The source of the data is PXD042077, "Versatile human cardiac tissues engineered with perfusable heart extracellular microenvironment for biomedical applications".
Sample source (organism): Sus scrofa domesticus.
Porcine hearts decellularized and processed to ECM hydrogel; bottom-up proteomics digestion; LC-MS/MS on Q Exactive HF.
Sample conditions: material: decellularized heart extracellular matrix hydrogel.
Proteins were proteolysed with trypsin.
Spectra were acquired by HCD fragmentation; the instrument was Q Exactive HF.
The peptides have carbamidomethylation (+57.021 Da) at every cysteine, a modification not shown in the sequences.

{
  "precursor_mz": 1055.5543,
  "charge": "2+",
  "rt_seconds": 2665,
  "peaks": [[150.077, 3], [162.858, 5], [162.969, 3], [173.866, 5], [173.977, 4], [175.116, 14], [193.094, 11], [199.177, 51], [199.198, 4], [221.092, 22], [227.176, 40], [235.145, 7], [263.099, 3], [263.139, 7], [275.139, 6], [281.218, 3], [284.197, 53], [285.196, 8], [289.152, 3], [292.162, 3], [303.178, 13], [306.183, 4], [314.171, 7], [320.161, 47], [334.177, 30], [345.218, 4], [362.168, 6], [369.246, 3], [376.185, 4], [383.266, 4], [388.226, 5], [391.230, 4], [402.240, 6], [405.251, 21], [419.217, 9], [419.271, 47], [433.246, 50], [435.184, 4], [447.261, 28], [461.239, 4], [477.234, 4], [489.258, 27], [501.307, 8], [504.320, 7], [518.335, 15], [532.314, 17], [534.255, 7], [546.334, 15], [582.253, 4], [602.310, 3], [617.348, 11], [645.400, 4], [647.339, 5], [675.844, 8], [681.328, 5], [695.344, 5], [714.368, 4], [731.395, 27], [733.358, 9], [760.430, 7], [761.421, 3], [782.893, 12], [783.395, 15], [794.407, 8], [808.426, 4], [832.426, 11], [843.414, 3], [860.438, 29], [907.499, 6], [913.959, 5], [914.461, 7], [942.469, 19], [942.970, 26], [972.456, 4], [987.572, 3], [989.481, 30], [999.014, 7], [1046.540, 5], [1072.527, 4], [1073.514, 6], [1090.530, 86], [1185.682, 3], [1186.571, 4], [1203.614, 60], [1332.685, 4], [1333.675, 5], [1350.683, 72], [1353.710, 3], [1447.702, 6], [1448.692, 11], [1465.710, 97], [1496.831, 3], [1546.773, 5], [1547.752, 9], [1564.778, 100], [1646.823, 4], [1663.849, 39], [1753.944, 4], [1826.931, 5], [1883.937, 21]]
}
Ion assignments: {"y2+": 303.18, "y3+": 489.26, "y4+": 617.35, "y5+": 731.40, "y6+": 860.44, "y7+": 989.48, "y8+": 1090.53, "y9+": 1203.61, "y9++": 602.31, "y10+": 1350.68, "y10++": 675.84, "y11+": 1465.71, "y11++": 733.36, "y12+": 1564.78, "y12++": 782.89, "y13+": 1663.85, "y13++": 832.43, "y14++": 913.96, "y15+": 1883.94, "y15++": 942.47, "y16++": 999.01, "b2+": 227.18, "b3+": 284.20, "b4+": 447.26, "b5+": 546.33, "b6+": 645.40, "b7+": 760.43, "b8+": 907.50, "y5-NH3+": 714.37, "y6-NH3+": 843.41, "y7-NH3+": 972.46, "y8-H2O+": 1072.53, "y11-H2O+": 1447.70, "y11-NH3+": 1448.69, "y12-H2O+": 1546.77, "y12-NH3+": 1547.75, "y13-NH3+": 1646.82, "a5+": 518.34, "precursor-H2O++": 1046.54, "int(GY)": 221.09, "int(YV-CO)": 235.15, "int(YV)": 263.14, "int(VVD)": 314.17, "int(GYV)": 320.16, "int(IGY)": 334.18, "int(DFL)": 376.19, "int(IGYV)": 433.25, "int(VVDF)": 461.24, "int(YVVD)": 477.23, "y12++ iso1": 783.40, "y14++ iso1": 914.46, "y15++ iso1": 942.97}
Peptide: IIGYVVDFLTEENKWQR
Posterior probability: 0.99
Next best: n/a
Mods: none
Elemental formula: C98H148N24O28
Precursor error: +2.2 ppm
Intensity explained: 76%
Stretches of unproven order: Q16-R17